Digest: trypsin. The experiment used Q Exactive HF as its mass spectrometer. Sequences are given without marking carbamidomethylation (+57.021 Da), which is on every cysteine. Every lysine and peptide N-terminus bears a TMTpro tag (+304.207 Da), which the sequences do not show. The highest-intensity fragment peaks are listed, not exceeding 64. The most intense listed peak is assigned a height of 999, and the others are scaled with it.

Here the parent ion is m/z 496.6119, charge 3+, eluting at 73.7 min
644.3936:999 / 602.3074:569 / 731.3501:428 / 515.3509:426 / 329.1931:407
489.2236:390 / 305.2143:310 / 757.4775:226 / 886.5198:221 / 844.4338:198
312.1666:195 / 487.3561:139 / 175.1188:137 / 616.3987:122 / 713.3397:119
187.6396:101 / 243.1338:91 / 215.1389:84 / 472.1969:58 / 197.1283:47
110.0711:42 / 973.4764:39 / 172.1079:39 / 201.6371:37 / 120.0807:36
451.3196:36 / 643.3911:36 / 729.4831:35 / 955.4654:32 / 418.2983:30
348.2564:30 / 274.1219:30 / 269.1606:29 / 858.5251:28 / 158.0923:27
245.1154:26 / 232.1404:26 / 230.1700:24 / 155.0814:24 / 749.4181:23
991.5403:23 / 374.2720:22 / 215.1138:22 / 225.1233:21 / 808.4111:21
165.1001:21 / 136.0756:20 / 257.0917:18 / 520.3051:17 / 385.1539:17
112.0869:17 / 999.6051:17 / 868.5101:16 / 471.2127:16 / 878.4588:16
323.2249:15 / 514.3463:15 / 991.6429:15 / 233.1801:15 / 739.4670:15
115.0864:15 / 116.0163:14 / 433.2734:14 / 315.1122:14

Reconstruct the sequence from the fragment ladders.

Precursor record: m/z 496.6119 | charge 3+ | neutral mass 1486.814 Da.

Beginning at water plus a proton (19.018), read the y ions from the C-terminus:
y1 175.1188: +156.1010 = R
y2 232.1404: +57.0216 = G
y3 329.1931: +97.0527 = P
y4 489.2236: +160.0305 = C(+57.02)
y5 602.3074: +113.0838 = L/I
y6 731.3501: +129.0427 = E
y7 844.4338: +113.0837 = L/I
y8 973.4764: +129.0426 = E
Intact peptide (MH+) less the final y ion: 514.34 = a gap, perhaps L/I + P, after taking off the terminal +304.21

b fragments, read from the N-terminus, starting with one proton (1.007):
b2 515.3509: +514.3436 = a gap, perhaps L/I + P, after taking off the terminal +304.21
b3 644.3936: +129.0427 = E
b4 757.4775: +113.0839 = L/I
b5 886.5198: +129.0423 = E
b6 999.6051: +113.0853 = L/I

From these steps alone: (514.3436 Da)ELELCPGR. Each L may be isoleucine.

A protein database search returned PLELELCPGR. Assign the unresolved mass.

514.3436: [TMTpro]-PL, 514.344 by calculation
The peptide's calculated mass is 1486.814 Da.

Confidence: 99%
Peak annotations:
112.09  imm(R-NH3)
155.08  int. PG
158.09  y1-NH3
165.10  y3++
175.12  y1
215.11  y2-NH3
215.14  int. LE-CO
225.12  int. LE-H2O
232.14  y2
243.13  int. LE
245.12  y4++
274.12  int. LC
305.21  intact tag
312.17  y3-NH3
315.11  int. CPG
329.19  y3
374.27  a1
471.21  y4-H2O
472.20  y4-NH3
487.36  a2
489.22  y4
515.35  b2
602.31  y5
616.40  a3
644.39  b3
713.34  y6-H2O
729.48  a4
731.35  y6
739.47  b4-H2O
757.48  b4
844.43  y7
858.53  a5
868.51  b5-H2O
886.52  b5
955.47  y8-H2O
973.48  y8
999.61  b6